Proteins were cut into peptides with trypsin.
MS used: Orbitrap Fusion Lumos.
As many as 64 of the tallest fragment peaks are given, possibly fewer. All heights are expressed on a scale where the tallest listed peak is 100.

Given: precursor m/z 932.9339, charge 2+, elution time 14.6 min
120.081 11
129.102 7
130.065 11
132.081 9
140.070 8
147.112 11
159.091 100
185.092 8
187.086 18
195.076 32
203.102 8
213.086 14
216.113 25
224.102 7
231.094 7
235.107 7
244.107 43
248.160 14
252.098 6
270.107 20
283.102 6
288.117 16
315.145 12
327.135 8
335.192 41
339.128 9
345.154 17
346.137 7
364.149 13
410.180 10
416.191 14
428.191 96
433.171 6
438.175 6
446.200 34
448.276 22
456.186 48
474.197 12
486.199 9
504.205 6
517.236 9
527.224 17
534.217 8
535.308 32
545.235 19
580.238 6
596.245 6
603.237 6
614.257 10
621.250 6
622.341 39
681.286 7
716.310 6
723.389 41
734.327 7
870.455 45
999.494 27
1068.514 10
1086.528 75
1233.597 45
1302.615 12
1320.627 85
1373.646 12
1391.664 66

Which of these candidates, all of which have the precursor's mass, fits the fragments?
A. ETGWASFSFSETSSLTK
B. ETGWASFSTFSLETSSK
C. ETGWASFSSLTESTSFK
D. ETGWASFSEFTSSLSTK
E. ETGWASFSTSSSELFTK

The answer is D. Number of matched b and y ions: 13 for A, 10 for B, 10 for C, 17 for D and 11 for E.

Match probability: 99%
Fragment annotation: W immonium = 159.091, y12 = 1320.627, y10 = 1086.528, y13 = 1391.664, b4-H2O = 456.186, y11 = 1233.597, y8 = 870.455, internal-GW = 244.107, y3 = 335.192, y7 = 723.389, y6 = 622.341, a4 = 446.200, y5 = 535.308, y9 = 999.494, internal-GW-CO = 216.113, y4 = 448.276, b3-H2O = 270.107, b5 = 545.235, internal-TGW = 345.154, b5-H2O = 527.224, b3 = 288.117, b2-H2O = 213.086, internal-TGWA = 416.191, y2 = 248.160, internal-FSE = 364.149, y13-H2O = 1373.646, internal-GWA = 315.145, b4 = 474.197, y12-H2O = 1302.615, F immonium = 120.081, y1 = 147.112, b6-H2O = 614.257, y10-H2O = 1068.514, a5 = 517.236, a2 = 203.102, b2 = 231.094, internal-FSE-H2O = 346.137, y1-H2O = 129.102, internal-SF = 235.107